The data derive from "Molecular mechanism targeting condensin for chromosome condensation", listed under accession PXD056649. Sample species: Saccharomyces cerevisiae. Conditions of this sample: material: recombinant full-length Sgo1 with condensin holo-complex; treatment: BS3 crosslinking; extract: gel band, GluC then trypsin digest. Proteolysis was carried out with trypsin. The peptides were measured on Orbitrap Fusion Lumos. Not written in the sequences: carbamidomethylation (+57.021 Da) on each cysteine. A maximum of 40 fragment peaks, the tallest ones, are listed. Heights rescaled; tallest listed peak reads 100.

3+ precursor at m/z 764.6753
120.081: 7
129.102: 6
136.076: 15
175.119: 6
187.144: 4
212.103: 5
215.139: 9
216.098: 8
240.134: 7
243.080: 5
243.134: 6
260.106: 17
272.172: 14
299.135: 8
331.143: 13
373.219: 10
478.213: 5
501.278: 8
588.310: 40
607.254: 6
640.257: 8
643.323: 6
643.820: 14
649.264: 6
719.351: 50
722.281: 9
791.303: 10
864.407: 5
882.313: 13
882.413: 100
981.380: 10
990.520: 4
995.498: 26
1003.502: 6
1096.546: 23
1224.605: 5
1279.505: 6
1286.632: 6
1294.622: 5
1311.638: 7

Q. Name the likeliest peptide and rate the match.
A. VCAFEDCVSQTLYMSQTPR (99%)

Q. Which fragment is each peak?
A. y7 = 882.413, y6 = 719.351, y5 = 588.310, y8 = 995.498, y9 = 1096.546, b2 = 260.106, imm. Y = 136.076, y2 = 272.172, b3 = 331.143, b7 = 882.313, y3 = 373.219, b8 = 981.380, internal TL = 215.139, b6 = 722.281, y4 = 501.278, internal SQ = 216.098, imm. F = 120.081, y11 = 1311.638, y1 = 175.119, b11-H2O = 1279.505, b5 = 607.254, y10 = 1224.605, y7-H2O = 864.407, b4 = 478.213, internal TL-CO = 187.144

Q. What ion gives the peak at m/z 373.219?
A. The peak at m/z 373.219 is assigned to y3, which represents the last 3 residues (TPR), charge 1+.